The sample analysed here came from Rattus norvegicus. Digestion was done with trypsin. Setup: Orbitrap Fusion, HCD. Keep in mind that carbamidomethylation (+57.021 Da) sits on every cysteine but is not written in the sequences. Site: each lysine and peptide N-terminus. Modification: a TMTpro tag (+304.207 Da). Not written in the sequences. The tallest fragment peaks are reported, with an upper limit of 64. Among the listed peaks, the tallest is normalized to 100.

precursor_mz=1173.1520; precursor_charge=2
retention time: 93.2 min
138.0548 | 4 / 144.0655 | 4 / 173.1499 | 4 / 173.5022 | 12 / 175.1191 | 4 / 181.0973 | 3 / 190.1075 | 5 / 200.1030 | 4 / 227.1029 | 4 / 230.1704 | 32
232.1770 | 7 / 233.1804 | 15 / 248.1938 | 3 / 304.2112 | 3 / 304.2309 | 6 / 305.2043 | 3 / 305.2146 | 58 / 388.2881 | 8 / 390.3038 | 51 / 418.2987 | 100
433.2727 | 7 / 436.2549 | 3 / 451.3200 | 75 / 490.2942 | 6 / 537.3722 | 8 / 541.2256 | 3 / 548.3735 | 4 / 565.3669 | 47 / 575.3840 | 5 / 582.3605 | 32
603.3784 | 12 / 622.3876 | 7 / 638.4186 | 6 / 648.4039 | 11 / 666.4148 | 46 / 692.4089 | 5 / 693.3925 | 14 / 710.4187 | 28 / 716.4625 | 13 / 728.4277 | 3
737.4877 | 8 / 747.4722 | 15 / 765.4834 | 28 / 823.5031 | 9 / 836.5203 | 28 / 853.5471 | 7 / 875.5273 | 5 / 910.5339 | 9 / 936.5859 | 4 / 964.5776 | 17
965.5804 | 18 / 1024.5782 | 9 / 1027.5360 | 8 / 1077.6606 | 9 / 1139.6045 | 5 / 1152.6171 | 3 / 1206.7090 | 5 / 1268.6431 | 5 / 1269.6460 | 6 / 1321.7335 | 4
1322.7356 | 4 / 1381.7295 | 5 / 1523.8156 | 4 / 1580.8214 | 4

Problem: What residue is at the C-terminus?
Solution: K, that is, lysine.

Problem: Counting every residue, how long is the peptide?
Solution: Residues: 15.

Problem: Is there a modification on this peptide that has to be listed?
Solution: No, none to report.

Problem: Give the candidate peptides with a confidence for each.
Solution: IFTVAQLEDNSIQMK [0.99]

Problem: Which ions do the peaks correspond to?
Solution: 451.3200 -> y1; 582.3605 -> y2; 710.4187 -> y3; 823.5031 -> y4; 910.5339 -> y5; 1024.5782 -> y6; 1139.6045 -> y7; 1268.6431 -> y8; 1381.7295 -> y9; 1580.8214 -> y11; 418.2987 -> b1; 565.3669 -> b2; 666.4148 -> b3; 765.4834 -> b4; 836.5203 -> b5; 964.5776 -> b6; 1077.6606 -> b7; 1206.7090 -> b8; 1321.7335 -> b9; 692.4089 -> y3-H2O; 693.3925 -> y3-NH3; 648.4039 -> b3-H2O; 747.4722 -> b4-H2O; 390.3038 -> a1; 537.3722 -> a2; 638.4186 -> a3; 737.4877 -> a4; 936.5859 -> a6; 200.1030 -> internal AQ; 305.2146 -> intact tag; 965.5804 -> b6 M+1; 1269.6460 -> y8 M+1; 1322.7356 -> b9 M+1

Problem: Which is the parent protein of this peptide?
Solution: RCG27287, isoform CRA_a (Slc12a6, A6HP46), residues 943 to 957.